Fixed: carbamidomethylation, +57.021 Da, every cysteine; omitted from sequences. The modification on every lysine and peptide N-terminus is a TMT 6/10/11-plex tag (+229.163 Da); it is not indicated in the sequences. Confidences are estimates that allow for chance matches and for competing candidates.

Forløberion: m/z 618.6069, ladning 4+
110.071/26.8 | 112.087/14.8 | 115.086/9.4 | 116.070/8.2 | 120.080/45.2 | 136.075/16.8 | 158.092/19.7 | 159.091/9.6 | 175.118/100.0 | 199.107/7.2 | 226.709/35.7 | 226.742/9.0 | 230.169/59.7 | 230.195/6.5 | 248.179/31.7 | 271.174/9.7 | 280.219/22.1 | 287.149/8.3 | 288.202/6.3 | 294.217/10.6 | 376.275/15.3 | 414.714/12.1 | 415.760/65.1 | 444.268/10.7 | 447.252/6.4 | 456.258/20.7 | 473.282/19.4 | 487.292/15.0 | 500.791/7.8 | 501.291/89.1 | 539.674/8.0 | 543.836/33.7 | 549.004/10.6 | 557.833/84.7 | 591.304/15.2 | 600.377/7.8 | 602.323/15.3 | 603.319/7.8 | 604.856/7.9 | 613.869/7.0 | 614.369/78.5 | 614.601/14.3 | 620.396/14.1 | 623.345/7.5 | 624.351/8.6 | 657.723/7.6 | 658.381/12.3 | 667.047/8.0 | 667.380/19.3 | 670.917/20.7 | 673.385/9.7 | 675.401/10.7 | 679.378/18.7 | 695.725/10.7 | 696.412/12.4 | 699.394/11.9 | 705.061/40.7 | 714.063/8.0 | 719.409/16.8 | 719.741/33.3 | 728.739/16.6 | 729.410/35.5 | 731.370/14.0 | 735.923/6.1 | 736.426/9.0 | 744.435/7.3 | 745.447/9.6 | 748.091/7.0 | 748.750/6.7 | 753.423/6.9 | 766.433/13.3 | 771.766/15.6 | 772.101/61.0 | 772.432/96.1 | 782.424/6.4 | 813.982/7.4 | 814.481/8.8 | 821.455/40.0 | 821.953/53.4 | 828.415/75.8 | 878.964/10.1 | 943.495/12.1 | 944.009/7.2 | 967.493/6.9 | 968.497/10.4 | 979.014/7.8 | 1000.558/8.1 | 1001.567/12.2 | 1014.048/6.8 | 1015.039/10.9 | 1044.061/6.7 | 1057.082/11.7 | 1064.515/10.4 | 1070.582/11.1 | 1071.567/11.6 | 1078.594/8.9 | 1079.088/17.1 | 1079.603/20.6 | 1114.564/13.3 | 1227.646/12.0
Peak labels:
m/z 175.118: y1
m/z 288.202: y2
m/z 473.282: y4
m/z 602.323: y5
m/z 731.370: y6
m/z 828.415: y7
m/z 414.714: y7 2+
m/z 679.378: y11 2+
m/z 735.923: y12 2+
m/z 821.455: y14 2+
m/z 878.964: y15 2+
m/z 294.217: b1 2+
m/z 415.760: b3 2+
m/z 444.268: b4 2+
m/z 1001.567: b5
m/z 501.291: b5 2+
m/z 557.833: b6 2+
m/z 614.369: b7 2+
m/z 670.917: b8 2+
m/z 667.047: b13 3+
m/z 1057.082: b14 2+
m/z 705.061: b14 3+
m/z 728.739: b15 3+
m/z 766.433: b16 3+
m/z 158.092: y1-NH3
m/z 271.174: y2-NH3
m/z 456.258: y4-NH3
m/z 967.493: y8-NH3
m/z 1114.564: y9-NH3
m/z 1227.646: y10-NH3
m/z 813.982: b10-NH3 2+
m/z 112.087: immonium R-NH3
m/z 120.080: immonium F
m/z 230.169: intact tag
m/z 603.319: y5 isotope
m/z 736.426: y12 2+ isotope
m/z 814.481: b10-NH3 2+ isotope
m/z 821.953: y14 2+ isotope
Shortlist:
* KQDGNILLFRPEENAIR | 0.99
Mods: only the fixed ones
Elemental formula: C104[13C]8H185N29[15N]2O31
Theoretical neutral mass: 2470.4062 Da
Bonds covered: 15 of 16
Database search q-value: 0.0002
Measured neutral mass: 2470.398 Da

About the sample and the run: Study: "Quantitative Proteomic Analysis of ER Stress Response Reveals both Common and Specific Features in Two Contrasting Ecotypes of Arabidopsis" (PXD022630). In terms of species, the sample is from Arabidopsis thaliana. Experimental condition: material: whole seedlings. Protein digestion was performed with trypsin. Instrument = Q Exactive; fragmentation = HCD.